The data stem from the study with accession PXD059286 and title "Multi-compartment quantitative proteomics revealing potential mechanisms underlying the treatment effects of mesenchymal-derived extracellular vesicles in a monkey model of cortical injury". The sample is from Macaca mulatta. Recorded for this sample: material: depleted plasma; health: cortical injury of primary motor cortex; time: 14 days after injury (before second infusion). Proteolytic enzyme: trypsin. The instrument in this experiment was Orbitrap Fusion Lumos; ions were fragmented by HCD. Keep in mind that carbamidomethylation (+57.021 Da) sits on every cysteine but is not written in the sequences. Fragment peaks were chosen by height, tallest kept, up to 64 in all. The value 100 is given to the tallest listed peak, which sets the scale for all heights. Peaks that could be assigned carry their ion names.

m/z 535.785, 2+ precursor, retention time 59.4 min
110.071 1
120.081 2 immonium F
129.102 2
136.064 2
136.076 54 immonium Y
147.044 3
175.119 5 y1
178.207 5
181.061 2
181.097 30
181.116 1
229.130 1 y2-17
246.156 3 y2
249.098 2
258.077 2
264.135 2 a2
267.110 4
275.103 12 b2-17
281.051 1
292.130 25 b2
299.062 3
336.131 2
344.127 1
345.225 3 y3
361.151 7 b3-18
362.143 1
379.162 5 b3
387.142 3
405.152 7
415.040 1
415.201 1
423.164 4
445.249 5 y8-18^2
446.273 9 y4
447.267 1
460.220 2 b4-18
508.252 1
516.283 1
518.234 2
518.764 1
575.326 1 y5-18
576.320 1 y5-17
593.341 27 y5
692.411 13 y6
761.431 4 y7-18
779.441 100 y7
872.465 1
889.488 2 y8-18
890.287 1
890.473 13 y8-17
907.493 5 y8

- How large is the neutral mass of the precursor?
  Neutral mass = 2 × (m/z − 1.00728) = 1069.555 Da.

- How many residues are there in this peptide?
  9 residues long.

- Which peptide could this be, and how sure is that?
  1) YQSVFTVAR [very high, 99%]